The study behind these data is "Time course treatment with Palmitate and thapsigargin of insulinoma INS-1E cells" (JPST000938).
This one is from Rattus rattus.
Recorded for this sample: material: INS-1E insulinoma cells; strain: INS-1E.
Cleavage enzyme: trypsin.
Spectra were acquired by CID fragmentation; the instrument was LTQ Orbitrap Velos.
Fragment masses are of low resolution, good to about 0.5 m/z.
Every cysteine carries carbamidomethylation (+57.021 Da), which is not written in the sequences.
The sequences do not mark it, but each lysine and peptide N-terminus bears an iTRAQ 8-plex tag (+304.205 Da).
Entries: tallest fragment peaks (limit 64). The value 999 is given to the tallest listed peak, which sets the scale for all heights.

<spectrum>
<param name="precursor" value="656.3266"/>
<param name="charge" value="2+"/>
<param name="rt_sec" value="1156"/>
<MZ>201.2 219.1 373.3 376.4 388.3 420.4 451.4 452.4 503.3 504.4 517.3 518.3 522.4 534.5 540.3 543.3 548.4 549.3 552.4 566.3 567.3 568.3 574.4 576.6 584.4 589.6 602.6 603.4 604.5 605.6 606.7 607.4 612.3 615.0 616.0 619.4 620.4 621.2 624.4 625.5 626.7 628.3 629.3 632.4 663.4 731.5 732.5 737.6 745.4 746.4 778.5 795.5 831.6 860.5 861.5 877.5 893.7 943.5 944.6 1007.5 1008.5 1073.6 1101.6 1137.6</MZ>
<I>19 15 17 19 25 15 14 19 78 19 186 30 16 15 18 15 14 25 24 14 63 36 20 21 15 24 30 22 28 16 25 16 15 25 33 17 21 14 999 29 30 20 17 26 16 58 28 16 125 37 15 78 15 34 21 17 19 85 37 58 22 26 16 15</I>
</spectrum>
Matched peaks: 517.3 = y4, 632.4 = y5 +D, 745.4 = y6 +I, 860.5 = y7 +D, 567.3 = b2 +M(ox)D, 795.5 = b4 +ID, 1008.5 = b6 +NV, 1137.6 = b7 +E, 549.3 = b2-H2O, 518.3 = y4 isotope, 746.4 = y6 isotope, 861.5 = y7 isotope
Hits:
  M(ox)DIDNVER, probability 0.99
Mods: oxidation on M1; Calculated monoisotopic mass: 1310.6443 Da; Precursor mass error: -4.3 ppm; Backbone bonds with an ion: 6 of 7; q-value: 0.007; From protein: P-type phospholipid transporter (Abca1, A0A8I5ZLK5); Observed mass: 1310.639 Da; Order not shown by the fragments: N5-V6